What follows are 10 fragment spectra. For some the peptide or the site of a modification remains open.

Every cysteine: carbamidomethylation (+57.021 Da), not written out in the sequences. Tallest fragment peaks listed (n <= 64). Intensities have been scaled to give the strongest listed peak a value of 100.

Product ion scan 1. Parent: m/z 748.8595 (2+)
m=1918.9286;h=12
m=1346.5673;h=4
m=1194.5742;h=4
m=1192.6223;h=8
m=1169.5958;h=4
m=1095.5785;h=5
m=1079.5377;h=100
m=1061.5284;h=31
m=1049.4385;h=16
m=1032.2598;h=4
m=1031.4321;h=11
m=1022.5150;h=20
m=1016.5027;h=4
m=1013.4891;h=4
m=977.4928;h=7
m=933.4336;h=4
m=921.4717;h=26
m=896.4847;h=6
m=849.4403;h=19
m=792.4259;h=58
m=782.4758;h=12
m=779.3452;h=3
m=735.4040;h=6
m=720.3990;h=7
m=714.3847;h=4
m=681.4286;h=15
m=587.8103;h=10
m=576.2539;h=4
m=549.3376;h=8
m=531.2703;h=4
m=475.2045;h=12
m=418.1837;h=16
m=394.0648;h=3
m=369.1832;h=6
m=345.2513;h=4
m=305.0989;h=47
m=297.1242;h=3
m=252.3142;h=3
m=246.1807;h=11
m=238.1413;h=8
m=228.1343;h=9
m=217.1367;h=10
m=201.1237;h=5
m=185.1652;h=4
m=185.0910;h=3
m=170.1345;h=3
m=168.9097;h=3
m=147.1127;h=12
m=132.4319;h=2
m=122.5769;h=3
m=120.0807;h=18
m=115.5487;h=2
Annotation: 147.1127 -> y(1) +K, 246.1807 -> y(2) +V, 345.2513 -> y(3) +V, 549.3376 -> y(5) +GF, 735.4040 -> y(7) +GE, 792.4259 -> y(8) +G, 921.4717 -> y(9) +E, 1022.5150 -> y(10) +T, 1079.5377 -> y(11) +G, 1192.6223 -> y(12) +L, 305.0989 -> b(2) +(+42.01)-MM, 418.1837 -> b(3) +L, 475.2045 -> b(4) +G, 576.2539 -> b(5) +T, 1061.5284 -> y(11)-H2O, 531.2703 -> y(11)-H2O++, 587.8103 -> y(12)-H2O++, 120.0807 -> imm. F
Top candidate: (+42.01)-MMLGTEGGEGFVVK
Certainty: 99%
Lower-ranked matches: none in contention
Modifications: acetylation on the N-terminus; Calculated mass: 1495.7051 Da; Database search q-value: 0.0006; Source protein: Heterogeneous nuclear ribonucleoprotein H (HNRNPH1, P31943); Organism: Homo sapiens

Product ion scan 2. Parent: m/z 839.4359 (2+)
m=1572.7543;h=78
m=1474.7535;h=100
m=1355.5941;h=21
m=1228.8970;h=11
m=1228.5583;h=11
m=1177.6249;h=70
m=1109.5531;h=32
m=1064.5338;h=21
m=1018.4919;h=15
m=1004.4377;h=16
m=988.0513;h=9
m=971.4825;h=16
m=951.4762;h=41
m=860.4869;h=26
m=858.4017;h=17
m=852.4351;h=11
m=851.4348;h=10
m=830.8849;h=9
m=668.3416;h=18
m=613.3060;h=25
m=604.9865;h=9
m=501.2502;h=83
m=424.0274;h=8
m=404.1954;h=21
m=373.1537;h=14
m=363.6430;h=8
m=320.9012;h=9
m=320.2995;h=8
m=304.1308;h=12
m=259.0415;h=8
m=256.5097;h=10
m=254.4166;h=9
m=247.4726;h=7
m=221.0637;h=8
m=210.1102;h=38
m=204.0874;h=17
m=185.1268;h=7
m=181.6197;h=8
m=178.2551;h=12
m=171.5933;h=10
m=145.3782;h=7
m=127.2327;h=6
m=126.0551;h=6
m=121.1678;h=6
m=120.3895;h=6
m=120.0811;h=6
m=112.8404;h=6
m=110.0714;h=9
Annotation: 404.1954 -> y(3) +PCK, 501.2502 -> y(4) +P, 858.4017 -> y(7) +DEL, 971.4825 -> y(8) +I, 668.3416 -> y(11)++ +HNI, 185.1268 -> b(2) +IA, 1064.5338 -> b(10), 1177.6249 -> b(11) +L, 110.0714 -> imm. H
Top candidate: IATGHNIIDELPPCK
Certainty: 99%
Lower-ranked matches: none in contention
Modifications: only the fixed ones; Calculated mass: 1676.8556 Da; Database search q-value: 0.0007; Source protein: Synaptophysin-like protein 1 (SYPL1, Q16563); Organism: Homo sapiens

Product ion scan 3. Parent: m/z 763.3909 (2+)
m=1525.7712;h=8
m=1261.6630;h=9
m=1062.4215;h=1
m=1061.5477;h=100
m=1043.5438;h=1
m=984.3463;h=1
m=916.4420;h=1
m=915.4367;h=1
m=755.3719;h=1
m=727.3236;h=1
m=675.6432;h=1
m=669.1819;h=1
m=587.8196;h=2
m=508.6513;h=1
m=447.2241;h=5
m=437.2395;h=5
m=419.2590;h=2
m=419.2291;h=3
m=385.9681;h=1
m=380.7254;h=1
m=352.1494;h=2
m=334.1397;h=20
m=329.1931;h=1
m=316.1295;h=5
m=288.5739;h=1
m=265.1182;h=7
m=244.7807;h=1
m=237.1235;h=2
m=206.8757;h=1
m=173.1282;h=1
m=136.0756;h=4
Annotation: 419.2590 -> y(4), 1061.5477 -> y(10), 587.8196 -> y(11)++ +I, 1261.6630 -> y(12) +S, 265.1182 -> b(2) +YT, 352.1494 -> b(3) +S, 1043.5438 -> y(10)-H2O, 334.1397 -> b(3)-H2O, 447.2241 -> b(4)-H2O, 237.1235 -> a(2), 1525.7712 -> prec, 136.0756 -> imm. Y
Top candidate: YTSIPTSVEESGKK
Certainty: 90%
Lower-ranked matches: none in contention
Modifications: none; Calculated mass: 1524.7672 Da; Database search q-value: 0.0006; Source protein: Fanconi anemia group I protein (FANCI, Q9NVI1); Organism: Homo sapiens

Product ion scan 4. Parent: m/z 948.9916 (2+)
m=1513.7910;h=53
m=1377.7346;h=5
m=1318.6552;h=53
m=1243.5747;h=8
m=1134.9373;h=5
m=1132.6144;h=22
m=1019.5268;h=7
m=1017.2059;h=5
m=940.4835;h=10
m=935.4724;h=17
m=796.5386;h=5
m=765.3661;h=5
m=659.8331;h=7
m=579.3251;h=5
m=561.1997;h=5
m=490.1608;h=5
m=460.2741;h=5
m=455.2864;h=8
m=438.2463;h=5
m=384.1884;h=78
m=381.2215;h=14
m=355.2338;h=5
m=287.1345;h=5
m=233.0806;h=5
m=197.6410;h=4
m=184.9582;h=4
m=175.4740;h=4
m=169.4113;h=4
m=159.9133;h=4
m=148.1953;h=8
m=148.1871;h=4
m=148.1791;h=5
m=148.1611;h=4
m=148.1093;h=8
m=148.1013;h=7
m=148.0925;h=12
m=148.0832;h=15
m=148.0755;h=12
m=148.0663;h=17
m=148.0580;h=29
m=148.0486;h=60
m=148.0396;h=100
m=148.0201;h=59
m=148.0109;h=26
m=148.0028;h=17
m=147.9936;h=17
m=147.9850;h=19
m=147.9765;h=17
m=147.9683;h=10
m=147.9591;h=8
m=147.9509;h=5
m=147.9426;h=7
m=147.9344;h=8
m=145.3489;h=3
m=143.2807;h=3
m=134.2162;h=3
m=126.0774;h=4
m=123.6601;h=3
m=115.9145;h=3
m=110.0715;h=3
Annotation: 287.1345 -> y(3) +PGN, 384.1884 -> y(4) +P, 765.3661 -> y(7) +PFH, 1318.6552 -> y(12), 659.8331 -> y(12)++, 355.2338 -> b(3) +ILQ, 579.3251 -> b(5) +SH, 1019.5268 -> b(9), 1132.6144 -> b(10) +L, 1513.7910 -> b(13) +PFH, 940.4835 -> prec-NH3++, 110.0715 -> imm. H
Top candidate: ILQSHPSQQLPFHPPGN
Certainty: 90%
Lower-ranked matches: none in contention
Modifications: none; Calculated mass: 1895.9642 Da; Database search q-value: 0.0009; Source protein: Isoform 9 of Ataxin-2-like protein (ATXN2L, Q8WWM7-9); Organism: Homo sapiens

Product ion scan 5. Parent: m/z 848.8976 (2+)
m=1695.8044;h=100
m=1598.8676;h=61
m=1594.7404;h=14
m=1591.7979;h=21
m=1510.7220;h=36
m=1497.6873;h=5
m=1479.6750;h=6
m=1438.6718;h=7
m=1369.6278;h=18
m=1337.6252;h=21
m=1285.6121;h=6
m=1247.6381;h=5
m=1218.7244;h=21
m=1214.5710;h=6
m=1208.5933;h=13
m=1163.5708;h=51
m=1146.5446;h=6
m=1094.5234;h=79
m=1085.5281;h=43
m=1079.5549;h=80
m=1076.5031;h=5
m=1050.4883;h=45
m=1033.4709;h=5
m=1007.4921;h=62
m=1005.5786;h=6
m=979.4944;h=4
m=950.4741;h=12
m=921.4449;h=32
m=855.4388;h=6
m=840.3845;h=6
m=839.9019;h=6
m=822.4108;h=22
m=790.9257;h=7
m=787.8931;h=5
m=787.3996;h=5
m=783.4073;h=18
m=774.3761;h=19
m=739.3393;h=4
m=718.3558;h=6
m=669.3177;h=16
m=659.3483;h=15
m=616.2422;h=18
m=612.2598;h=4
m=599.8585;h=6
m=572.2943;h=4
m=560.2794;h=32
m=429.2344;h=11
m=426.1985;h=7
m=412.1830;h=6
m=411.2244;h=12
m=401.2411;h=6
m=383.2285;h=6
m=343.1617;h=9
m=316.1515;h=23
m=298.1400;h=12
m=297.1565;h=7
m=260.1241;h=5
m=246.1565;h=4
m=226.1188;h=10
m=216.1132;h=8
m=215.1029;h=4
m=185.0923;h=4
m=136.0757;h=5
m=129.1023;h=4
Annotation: 787.3996 -> y(8), 1085.5281 -> y(12), 1214.5710 -> y(13) +E, 1285.6121 -> y(14) +A, 1510.7220 -> y(17) +APG, 412.1830 -> b(5), 612.2598 -> b(7) +AE, 129.1023 -> y(1)-H2O, 839.9019 -> prec-H2O++, 840.3845 -> prec-NH3++
Top candidate: EGAPGAEGSPGRDGSPGAK
Certainty: 90%
Lower-ranked matches: none in contention
Modifications: none; Calculated mass: 1695.7812 Da; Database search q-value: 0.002; Source protein: Collagen alpha-1(I) chain (COL1A1, P02452); Organism: Homo sapiens

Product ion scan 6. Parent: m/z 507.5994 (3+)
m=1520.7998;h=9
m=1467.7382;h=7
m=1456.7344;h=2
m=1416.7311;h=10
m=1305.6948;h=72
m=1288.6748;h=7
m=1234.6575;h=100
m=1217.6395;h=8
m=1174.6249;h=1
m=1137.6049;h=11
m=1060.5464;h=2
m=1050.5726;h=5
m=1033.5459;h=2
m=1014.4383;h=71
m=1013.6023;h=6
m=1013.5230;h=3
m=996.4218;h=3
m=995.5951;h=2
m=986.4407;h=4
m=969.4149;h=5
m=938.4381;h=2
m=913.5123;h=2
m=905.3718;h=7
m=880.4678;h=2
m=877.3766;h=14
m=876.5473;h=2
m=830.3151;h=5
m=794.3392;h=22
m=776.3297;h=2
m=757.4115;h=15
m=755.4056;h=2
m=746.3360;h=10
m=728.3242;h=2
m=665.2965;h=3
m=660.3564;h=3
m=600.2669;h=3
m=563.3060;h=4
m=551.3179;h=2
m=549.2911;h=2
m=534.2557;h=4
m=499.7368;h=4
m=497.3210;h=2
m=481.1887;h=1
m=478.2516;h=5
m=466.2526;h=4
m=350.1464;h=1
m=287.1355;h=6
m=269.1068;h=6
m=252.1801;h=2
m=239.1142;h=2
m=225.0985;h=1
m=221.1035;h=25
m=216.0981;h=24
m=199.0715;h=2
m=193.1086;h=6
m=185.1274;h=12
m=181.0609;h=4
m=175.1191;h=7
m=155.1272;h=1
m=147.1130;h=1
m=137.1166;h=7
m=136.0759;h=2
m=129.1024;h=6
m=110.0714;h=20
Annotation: 175.1191 -> y(1) +R, 466.2526 -> y(4) +PGH, 563.3060 -> y(5) +P, 660.3564 -> y(6) +P, 757.4115 -> y(7) +P, 913.5123 -> y(8) +R, 1050.5726 -> y(9) +H, 1137.6049 -> y(10) +S, 1234.6575 -> y(11) +P, 1305.6948 -> y(12) +A, 216.0981 -> b(2) +SQ, 287.1355 -> b(3) +A, 1033.5459 -> y(9)-NH3, 1217.6395 -> y(11)-NH3, 1288.6748 -> y(12)-NH3, 1416.7311 -> y(13)-NH3, 199.0715 -> b(2)-NH3, 225.0985 -> internal-SH, 478.2516 -> internal-PSHR, 110.0714 -> imm. H
Top candidate: SQAPSHRPPPPGHR
Certainty: 99%
Lower-ranked matches: none in contention
Modifications: none; Calculated mass: 1519.7756 Da; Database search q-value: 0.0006; Source protein: T-cell surface antigen CD2 (CD2, P06729); Organism: Homo sapiens

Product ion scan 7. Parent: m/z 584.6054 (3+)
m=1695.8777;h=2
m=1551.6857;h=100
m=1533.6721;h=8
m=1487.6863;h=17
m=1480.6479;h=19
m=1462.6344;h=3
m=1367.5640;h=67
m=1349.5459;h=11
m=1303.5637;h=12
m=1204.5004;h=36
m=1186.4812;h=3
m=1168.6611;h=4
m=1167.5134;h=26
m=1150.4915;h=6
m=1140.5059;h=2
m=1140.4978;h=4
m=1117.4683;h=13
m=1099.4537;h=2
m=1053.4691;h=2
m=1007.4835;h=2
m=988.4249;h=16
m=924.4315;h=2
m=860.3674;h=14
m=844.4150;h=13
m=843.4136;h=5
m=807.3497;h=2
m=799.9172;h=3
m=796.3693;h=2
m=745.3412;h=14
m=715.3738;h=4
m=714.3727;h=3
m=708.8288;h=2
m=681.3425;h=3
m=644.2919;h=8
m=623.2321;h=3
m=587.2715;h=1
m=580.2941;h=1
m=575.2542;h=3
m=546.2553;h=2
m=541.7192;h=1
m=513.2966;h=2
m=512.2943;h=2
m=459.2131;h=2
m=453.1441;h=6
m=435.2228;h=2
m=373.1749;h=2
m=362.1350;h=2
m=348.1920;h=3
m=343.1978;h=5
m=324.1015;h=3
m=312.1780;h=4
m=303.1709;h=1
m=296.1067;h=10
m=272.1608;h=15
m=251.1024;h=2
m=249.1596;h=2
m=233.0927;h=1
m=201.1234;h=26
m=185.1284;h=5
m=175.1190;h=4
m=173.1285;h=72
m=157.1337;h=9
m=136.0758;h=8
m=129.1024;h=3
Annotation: 175.1190 -> y(1) +R, 312.1780 -> y(2) +H, 459.2131 -> y(3) +M(+15.99), 587.2715 -> y(4) +Q, 644.2919 -> y(5) +G, 745.3412 -> y(6) +T, 373.1749 -> y(6)++, 860.3674 -> y(7) +D, 988.4249 -> y(8) +Q, 1117.4683 -> y(9) +E, 1204.5004 -> y(10) +S, 1367.5640 -> y(11) +Y, 1480.6479 -> y(12) +I, 1551.6857 -> y(13) +A, 201.1234 -> b(2) +TV, 272.1608 -> b(3) +A, 580.2941 -> y(5)-CH4SO, 681.3425 -> y(6)-CH4SO, 796.3693 -> y(7)-CH4SO, 924.4315 -> y(8)-CH4SO, 1053.4691 -> y(9)-CH4SO, 1099.4537 -> y(9)-H2O, 1140.5059 -> y(10)-CH4SO, 1186.4812 -> y(10)-H2O, 1303.5637 -> y(11)-CH4SO, 1349.5459 -> y(11)-H2O, 1462.6344 -> y(12)-H2O, 1487.6863 -> y(13)-CH4SO, 1533.6721 -> y(13)-H2O, 173.1285 -> a(2), 157.1337 -> internal-AI-CO, 185.1284 -> internal-AI, 233.0927 -> internal-YS-H2O, 251.1024 -> internal-YS, 348.1920 -> internal-AIY, 435.2228 -> internal-AIYS, 136.0758 -> imm. Y
Top candidate: TVAIYSEQDTGQM(+15.99)HR
Certainty: 99%
Lower-ranked matches: none in contention
Modifications: oxidation on M13; Calculated mass: 1750.7944 Da; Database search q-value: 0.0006; Source protein: Pyruvate carboxylase, mitochondrial (PC, P11498); Organism: Homo sapiens

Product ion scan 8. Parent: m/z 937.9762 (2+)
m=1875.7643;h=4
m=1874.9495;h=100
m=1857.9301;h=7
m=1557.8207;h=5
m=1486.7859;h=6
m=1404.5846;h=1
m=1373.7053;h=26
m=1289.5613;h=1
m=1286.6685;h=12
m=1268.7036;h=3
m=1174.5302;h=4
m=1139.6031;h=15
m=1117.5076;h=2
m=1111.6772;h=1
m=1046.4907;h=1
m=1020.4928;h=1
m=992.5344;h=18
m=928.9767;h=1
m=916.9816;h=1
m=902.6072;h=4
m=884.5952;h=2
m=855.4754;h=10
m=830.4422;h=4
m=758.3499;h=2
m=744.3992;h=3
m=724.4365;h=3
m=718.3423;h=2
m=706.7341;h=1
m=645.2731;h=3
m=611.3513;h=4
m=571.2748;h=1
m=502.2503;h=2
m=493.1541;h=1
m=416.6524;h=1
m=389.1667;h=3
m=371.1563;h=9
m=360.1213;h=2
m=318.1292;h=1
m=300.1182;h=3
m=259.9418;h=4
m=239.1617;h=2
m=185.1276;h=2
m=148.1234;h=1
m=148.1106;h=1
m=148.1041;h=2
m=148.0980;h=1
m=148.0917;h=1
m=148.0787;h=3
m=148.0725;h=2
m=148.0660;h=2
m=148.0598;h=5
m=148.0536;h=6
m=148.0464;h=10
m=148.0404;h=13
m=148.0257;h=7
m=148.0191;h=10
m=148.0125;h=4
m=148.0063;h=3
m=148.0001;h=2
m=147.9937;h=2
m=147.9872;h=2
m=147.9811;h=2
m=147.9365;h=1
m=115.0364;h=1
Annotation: 1373.7053 -> y(11), 1486.7859 -> y(12) +L, 1557.8207 -> y(13) +A, 318.1292 -> b(2) +WM, 389.1667 -> b(3) +A, 502.2503 -> b(4) +L, 1139.6031 -> y(9)-H2O, 300.1182 -> b(2)-H2O, 371.1563 -> b(3)-H2O, 928.9767 -> prec-H2O++, 1874.9495 -> prec
Top candidate: WMALESLQTYRFTTK
Certainty: 55%
Lower-ranked matches: WMALSELQTYRFTTK - 5%; something else - 40%
The order of two neighbouring residues is in doubt.

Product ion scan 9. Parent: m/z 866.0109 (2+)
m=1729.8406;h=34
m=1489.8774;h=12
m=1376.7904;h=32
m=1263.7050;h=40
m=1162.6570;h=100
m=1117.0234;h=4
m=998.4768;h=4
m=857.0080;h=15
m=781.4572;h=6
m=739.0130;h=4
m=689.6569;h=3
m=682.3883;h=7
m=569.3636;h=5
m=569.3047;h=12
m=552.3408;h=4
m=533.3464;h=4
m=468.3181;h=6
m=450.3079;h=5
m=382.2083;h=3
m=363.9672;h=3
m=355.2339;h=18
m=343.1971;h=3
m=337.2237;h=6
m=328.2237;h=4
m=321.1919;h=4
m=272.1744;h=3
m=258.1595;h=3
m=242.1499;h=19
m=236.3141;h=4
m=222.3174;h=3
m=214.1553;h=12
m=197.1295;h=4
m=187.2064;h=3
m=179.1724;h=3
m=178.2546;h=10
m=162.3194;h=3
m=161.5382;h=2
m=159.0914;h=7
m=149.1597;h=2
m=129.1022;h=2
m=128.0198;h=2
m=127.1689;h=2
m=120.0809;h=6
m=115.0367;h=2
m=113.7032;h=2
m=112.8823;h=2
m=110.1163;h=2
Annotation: 1162.6570 -> y(11), 1263.7050 -> y(12) +T, 1376.7904 -> y(13) +L, 1489.8774 -> y(14) +L, 242.1499 -> b(3) +AAV, 355.2339 -> b(4) +L, 468.3181 -> b(5) +L, 569.3636 -> b(6) +T, 337.2237 -> b(4)-H2O, 450.3079 -> b(5)-H2O, 214.1553 -> a(3), 857.0080 -> prec-H2O++, 328.2237 -> internal-LLT, 120.0809 -> imm. F
Top candidate: AAVLLTAVLFLTGSQAR
Certainty: 70%
Lower-ranked matches: something else - 30%

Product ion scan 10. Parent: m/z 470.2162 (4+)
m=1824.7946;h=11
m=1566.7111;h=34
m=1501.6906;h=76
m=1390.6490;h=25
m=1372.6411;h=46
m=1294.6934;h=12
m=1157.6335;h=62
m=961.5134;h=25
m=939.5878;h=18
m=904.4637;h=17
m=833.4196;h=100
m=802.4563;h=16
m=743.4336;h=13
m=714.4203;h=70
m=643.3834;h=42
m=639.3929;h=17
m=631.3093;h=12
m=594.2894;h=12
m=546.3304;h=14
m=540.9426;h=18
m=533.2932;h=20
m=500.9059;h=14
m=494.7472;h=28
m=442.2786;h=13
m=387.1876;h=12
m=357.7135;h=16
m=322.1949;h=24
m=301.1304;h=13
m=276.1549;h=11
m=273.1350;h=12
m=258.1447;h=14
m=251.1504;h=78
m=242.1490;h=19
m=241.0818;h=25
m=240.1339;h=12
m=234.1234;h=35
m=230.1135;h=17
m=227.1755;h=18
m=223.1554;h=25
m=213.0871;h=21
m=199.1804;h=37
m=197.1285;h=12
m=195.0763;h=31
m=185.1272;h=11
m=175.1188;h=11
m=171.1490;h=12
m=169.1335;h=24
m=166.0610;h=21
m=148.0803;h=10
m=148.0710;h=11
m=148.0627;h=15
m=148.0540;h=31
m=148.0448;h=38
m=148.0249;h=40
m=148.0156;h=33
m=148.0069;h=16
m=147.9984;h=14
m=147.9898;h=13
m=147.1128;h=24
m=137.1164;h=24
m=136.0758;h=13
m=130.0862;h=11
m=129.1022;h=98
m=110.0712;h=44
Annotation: 147.1128 -> y(1) +K, 276.1549 -> y(2) +E, 533.2932 -> y(4) +KE, 743.4336 -> y(6) +PI, 631.3093 -> y(10)++, 1390.6490 -> y(11) +E, 129.1022 -> y(1)-H2O, 130.0862 -> y(1)-NH3, 258.1447 -> y(2)-H2O, 387.1876 -> y(3)-H2O, 1372.6411 -> y(11)-H2O, 1501.6906 -> y(12)-NH3, 241.0818 -> b(2)-H2O
Top candidate: EETQEDKDCPIKEEK
Certainty: 90%
Lower-ranked matches: none in contention
Modifications: only the fixed ones; Calculated mass: 1876.8360 Da; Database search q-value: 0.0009; Source protein: Tyrosine-protein phosphatase non-receptor type 1 (PTPN1, P18031); Organism: Homo sapiens

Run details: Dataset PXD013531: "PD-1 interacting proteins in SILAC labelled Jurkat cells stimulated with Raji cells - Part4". The sample analysed here came from Homo sapiens. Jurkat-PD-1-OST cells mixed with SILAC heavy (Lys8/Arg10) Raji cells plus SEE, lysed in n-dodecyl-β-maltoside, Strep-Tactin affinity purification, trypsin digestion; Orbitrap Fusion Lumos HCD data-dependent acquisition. The sample was digested using trypsin. The instrument used was Orbitrap Fusion Lumos. The software merged each recognised isotope cluster into one peak at charge 1.